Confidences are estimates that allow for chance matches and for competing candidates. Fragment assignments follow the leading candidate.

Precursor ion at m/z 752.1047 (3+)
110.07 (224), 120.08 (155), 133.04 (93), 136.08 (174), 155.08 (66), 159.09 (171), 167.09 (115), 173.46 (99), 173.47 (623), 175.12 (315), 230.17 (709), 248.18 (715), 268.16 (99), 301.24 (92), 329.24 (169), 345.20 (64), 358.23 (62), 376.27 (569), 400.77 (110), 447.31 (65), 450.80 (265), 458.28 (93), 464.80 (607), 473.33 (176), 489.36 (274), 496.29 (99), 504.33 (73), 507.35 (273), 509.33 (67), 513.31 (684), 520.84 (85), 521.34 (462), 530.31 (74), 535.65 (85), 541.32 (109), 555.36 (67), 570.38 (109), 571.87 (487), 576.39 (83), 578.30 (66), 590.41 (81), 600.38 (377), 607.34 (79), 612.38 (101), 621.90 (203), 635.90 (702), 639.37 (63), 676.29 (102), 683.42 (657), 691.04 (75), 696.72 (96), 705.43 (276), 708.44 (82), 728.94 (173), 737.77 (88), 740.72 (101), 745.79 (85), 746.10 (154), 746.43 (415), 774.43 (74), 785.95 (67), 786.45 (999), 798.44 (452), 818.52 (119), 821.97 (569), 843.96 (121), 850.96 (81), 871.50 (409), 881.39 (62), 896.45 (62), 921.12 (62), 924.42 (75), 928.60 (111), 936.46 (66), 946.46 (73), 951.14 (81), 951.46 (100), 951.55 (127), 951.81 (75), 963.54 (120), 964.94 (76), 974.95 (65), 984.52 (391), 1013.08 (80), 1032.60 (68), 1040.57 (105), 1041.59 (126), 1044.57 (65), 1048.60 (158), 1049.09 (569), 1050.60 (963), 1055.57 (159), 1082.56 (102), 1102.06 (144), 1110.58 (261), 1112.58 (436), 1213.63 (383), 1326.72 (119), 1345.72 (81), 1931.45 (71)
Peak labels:
175.12 → y1 +R
513.31 → y5
612.38 → y6 +V
683.42 → y7 +A
798.44 → y8 +D
984.52 → y9 +W
1055.57 → y10 +A
1112.58 → y11 +G
1213.63 → y12 +T
1326.72 → y13 +L
963.54 → y16++ +K(tmt)NQ
329.24 → b1 +(tmt)-V
400.77 → b3++ +K(tmt)N
928.60 → b4 +Q
464.80 → b4++
521.34 → b5++ +L
571.87 → b6++ +T
600.38 → b7++ +G
635.90 → b8++ +A
728.94 → b9++ +W
786.45 → b10++ +D
821.97 → b11++ +A
871.50 → b12++ +V
496.29 → y5-NH3
301.24 → a1
746.10 → precursor-H2O+++
746.43 → precursor-NH3+++
268.16 → internal AVP
159.09 → imm. W
230.17 → intact tag
Plausible peptides: {"(tmt)-VK(tmt)NQLTGAWDAVPAVAR": "very strong, 99%"}
PTMs: a TMT 6/10/11-plex tag on the N-terminus and a TMT 6/10/11-plex tag on K2; Chemical formula: C96[13C]8H170N26[15N]2O27; Calculated mass: 2253.2999 Da; Precursor mass error: -3.4 ppm; Matched intensity: 51%; Protein's organism: Chaetomium thermophilum; Neutral mass: 2253.292 Da; Residues the ladder does not order: K2-N3, P13-A16

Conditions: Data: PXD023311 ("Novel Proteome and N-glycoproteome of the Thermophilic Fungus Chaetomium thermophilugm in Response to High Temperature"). The sample comes from Thermochaetoides thermophila. Experimental condition: strain: CGMCC 3.17990; material: mycelium; medium: CCM medium; time: 3 days growth; temperature: 30, 50 and 55 °C mixed in one TMT set; fraction: 7. The protease used was trypsin. Recorded with HCD fragmentation (instrument: Q Exactive Plus).